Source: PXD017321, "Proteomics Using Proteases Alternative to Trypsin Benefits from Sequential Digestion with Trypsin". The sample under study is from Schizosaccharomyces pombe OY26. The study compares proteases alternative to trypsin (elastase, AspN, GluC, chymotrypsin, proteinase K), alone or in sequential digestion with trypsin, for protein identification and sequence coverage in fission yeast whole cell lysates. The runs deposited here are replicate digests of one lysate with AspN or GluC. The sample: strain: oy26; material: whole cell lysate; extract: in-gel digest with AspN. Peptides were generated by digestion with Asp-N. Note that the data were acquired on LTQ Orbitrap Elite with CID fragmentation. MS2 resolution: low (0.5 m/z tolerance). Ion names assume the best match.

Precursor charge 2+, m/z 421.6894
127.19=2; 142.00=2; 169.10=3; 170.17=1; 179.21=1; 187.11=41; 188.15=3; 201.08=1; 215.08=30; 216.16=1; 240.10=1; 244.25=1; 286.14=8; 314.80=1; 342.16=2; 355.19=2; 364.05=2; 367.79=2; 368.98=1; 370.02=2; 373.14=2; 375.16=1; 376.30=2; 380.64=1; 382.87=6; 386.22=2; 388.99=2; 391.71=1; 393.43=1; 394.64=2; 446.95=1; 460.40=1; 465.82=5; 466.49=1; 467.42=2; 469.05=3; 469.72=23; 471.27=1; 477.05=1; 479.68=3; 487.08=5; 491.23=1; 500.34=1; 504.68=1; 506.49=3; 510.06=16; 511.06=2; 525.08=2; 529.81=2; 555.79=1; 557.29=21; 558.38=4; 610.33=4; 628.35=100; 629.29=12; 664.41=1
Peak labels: [(342.16, "y2"), (557.29, "y4"), (628.35, "y5"), (215.08, "b2"), (286.14, "b3"), (373.14, "b4"), (610.33, "y5-H2O"), (355.19, "b4-H2O"), (187.11, "a2"), (558.38, "y4 isotope"), (629.29, "y5 isotope")]
Sequence: DVASKYC[Carbamidomethyl] - firm, 99%
Chemical formula: C35H55N9O13S
Calculated monoisotopic mass: 841.3640 Da
Precursor mass error: +0.3 ppm
Share of listed intensity explained: 65%
Backbone bonds with an ion: 4 of 6
Taxon: Schizosaccharomyces pombe
Measured neutral mass: 841.364 Da
Stretches of unproven order: D1-V2, Y6-C7